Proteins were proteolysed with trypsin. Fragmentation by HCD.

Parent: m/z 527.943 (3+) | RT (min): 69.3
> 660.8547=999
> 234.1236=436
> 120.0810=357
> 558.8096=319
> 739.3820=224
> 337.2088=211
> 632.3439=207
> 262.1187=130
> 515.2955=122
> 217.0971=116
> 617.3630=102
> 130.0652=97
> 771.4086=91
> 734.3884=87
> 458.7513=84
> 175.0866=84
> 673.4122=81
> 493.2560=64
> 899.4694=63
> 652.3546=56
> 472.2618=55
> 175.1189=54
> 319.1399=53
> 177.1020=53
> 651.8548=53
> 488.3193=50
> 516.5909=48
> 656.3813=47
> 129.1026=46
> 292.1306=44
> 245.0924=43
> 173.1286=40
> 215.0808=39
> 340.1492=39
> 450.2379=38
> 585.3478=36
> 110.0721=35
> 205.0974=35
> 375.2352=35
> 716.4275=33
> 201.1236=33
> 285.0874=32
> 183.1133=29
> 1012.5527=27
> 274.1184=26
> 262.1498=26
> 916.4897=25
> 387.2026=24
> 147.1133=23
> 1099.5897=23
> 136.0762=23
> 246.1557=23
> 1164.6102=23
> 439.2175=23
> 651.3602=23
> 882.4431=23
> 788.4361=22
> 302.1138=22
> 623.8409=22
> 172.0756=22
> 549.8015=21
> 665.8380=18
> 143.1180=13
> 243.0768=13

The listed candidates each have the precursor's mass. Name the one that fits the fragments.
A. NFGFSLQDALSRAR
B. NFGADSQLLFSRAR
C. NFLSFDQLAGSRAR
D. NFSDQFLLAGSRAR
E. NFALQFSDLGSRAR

It is A, NFGFSLQDALSRAR. For the b and y ions, the match counts are 14 for A, 7 for B, 5 for C, 5 for D and 5 for E.

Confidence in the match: 0.99
Peak identities: 120.08: imm F, 173.13: SL-CO internal, 175.12: y1, 177.10: FG-CO internal, 183.11: SL-H2O internal, 201.12: SL internal, 205.10: FG internal, 234.12: a2, 245.09: b2-NH3, 246.16: y2, 262.12: b2, 274.12: GFS-H2O internal, 292.13: GFS internal, 302.11: b3-NH3, 319.14: b3, 337.21: y6++, 450.24: y8-NH3++, 458.75: y8++, 472.26: y4-NH3, 515.30: y9++, 549.80: y10-H2O++, 558.81: y10++, 585.35: y5-NH3, 632.34: y11++, 651.85: y12-H2O++, 652.35: y12-H2O++ 13C, 656.38: y6-NH3, 660.85: y12++, 673.41: y6, 734.39: y13++, 771.41: y7-NH3, 788.44: y7, 899.47: y8-NH3, 916.49: y8, 1012.55: y9-NH3, 1099.59: y10-NH3